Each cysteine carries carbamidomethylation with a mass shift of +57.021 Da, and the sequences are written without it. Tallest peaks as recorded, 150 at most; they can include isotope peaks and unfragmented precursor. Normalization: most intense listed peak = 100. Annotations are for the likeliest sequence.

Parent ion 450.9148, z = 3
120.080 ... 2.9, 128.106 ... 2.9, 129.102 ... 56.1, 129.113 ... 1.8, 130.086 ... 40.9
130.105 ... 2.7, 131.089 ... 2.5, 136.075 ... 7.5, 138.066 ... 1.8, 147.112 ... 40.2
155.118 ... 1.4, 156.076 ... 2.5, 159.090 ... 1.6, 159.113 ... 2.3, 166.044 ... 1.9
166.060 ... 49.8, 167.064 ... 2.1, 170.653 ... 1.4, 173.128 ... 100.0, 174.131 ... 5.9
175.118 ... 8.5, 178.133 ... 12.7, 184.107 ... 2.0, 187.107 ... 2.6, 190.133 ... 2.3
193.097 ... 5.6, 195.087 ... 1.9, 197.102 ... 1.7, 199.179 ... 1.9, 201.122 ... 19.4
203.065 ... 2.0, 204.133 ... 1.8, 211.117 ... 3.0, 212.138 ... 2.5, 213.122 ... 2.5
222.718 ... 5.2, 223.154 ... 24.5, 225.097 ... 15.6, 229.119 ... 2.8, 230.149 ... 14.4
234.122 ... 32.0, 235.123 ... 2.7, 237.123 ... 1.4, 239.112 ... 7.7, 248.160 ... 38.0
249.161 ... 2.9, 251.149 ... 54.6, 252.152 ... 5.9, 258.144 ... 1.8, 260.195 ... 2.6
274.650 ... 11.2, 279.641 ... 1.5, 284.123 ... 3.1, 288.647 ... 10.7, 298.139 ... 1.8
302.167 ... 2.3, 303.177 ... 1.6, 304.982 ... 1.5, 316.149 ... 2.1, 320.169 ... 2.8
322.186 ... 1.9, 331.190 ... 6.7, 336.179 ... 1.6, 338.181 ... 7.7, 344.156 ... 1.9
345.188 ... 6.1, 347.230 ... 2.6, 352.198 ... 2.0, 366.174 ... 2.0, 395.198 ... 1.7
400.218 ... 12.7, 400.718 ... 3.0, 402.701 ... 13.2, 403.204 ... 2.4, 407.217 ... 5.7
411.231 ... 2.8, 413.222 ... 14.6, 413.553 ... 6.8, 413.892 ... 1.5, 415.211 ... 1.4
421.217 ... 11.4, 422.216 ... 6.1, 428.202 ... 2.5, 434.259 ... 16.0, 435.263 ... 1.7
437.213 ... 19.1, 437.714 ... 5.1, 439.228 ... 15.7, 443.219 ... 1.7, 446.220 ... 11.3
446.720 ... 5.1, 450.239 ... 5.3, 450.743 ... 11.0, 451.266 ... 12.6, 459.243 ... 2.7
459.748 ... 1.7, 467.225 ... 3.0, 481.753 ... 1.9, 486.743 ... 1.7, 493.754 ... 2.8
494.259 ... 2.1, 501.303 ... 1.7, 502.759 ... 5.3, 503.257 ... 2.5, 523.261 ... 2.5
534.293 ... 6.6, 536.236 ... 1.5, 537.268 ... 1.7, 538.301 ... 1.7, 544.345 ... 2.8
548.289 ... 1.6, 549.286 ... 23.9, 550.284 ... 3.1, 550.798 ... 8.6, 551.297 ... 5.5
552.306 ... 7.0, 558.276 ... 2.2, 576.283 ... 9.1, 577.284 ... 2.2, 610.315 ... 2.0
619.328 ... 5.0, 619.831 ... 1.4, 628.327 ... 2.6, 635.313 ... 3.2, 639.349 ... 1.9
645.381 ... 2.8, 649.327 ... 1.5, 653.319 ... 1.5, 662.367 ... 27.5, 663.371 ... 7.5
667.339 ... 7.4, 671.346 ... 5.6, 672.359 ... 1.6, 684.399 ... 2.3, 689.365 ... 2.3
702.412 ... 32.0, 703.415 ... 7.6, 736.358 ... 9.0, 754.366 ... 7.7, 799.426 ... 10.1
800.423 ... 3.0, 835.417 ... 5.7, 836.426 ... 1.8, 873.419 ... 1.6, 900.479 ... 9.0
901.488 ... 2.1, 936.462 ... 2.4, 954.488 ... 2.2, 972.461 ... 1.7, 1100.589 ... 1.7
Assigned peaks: y1+ at 147.112, y2+ at 248.160, y3+ at 347.230, y4+ at 434.259, y5+ at 549.286, y6+ at 662.367, y7+ at 799.426, y7++ at 400.218, y8+ at 900.479, y10+ at 1100.589, y10++ at 550.798, y11++ at 619.328, y11+++ at 413.222, b2+ at 251.149, b3+ at 338.181, b5+ at 552.306, b6+ at 689.365, b6++ at 345.188, b8++ at 459.243, b9++ at 502.759, y1-H2O+ at 129.102, y1-NH3+ at 130.086, y2-H2O+ at 230.149, b3-H2O+ at 320.169, b6-H2O++ at 336.179, b9-H2O++ at 493.754, a2+ at 223.154, int LDS-H2O at 298.139, int SLT at 302.167, int LDS at 316.149, int LTH at 352.198, int HLD at 366.174, int HSLT at 439.228, int THLD at 467.225, y1-H2O+ isotope at 130.105, y1-NH3+ isotope at 131.089, y2+ isotope at 249.161, b2+ isotope at 252.152, y7++ isotope at 400.718, y11+++ isotope at 413.553, y4+ isotope at 435.263, b8++ isotope at 459.748, b9-H2O++ isotope at 494.259, b9++ isotope at 503.257, y5+ isotope at 550.284, y10++ isotope at 551.297, y11++ isotope at 619.831, y6+ isotope at 663.371, y7+ isotope at 800.423, y8+ isotope at 901.488
Sequence: IHSLTHLDSVTK
Certainty: 0.99
Also possible: none close
PTMs: none
Molecular formula: C59H99N17O19
Theoretical neutral mass: 1349.7303 Da
Bond coverage: 11 of 11

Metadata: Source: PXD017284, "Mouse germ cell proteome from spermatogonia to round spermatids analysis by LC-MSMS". The biological material was derived from Mus musculus. Sample details: material: male germ cells; fraction: fraction 3. Proteolysis was carried out with trypsin. Measured on Q Exactive HF (HCD).